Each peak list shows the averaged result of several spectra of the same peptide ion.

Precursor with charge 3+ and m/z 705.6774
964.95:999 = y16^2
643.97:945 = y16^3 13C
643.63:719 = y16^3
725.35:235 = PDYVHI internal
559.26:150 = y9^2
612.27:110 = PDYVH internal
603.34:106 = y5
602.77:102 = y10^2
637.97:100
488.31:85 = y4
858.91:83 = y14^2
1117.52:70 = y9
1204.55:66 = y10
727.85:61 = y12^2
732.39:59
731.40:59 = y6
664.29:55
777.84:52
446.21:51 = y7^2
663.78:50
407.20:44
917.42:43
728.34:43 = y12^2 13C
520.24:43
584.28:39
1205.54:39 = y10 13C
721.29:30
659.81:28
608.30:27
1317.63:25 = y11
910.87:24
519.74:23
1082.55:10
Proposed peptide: SVPDYVHISPEC(+57.02)QDLISR (confidence 0.99)
Explained intensity: 86%
Bonds covered: 10 of 17
Stretches of unproven order: S1-V2, P3-D4, Y5-V6, P10-E11, L15-R18

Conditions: Sample organism: Zea mays. Fragmentation | CID.